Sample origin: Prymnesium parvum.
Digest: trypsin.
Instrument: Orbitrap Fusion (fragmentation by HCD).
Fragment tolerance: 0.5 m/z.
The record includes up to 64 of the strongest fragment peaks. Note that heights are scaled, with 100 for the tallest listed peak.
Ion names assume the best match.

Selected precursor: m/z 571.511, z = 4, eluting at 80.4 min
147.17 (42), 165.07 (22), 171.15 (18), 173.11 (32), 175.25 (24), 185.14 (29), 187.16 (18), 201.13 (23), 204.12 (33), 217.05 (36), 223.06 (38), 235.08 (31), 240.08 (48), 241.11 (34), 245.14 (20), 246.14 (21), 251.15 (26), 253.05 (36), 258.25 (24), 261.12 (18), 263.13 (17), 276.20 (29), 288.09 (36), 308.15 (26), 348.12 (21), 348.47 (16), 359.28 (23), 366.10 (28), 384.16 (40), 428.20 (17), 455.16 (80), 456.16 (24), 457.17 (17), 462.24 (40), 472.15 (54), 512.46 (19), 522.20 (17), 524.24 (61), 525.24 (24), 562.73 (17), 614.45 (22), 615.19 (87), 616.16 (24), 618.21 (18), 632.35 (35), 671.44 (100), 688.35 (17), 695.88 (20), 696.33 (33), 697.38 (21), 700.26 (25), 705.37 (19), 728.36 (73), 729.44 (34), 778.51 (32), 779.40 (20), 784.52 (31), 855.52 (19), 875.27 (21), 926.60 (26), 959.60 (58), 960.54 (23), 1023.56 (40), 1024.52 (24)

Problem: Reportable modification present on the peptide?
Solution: Yes. Present: carbamidomethylation on C5 and oxidation on M13.

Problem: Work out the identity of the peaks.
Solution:
147.17 y1
187.16 y2-NH3
204.12 y2
235.08 b2-H2O
253.05 b2
308.15 b5++
348.12 y4
366.10 b3-H2O
384.16 b3
455.16 b4
456.16 b4 isotope
462.24 y5
512.46 y10++
615.19 b5
616.16 b5 isotope
632.35 y7
695.88 y13-H2O++
700.26 a6
728.36 b6
729.44 b6 isotope
778.51 y14++
779.40 y8
875.27 b7
959.60 b16-H2O++
1023.56 y10
1024.52 y10 isotope

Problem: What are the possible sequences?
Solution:
  HDMAC(+57.02)LFQEKPFM(+15.99)GINGSGK - secure, 99%

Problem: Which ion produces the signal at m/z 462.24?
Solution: What appears at m/z 462.24 is y5, namely the last 5 residues (NGSGK), charge 1+.

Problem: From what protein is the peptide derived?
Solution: GS catalytic domain-containing protein (AB1Y20_014018, A0AB34II45), residues 330 to 349.

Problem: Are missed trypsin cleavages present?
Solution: Missed sites: 0.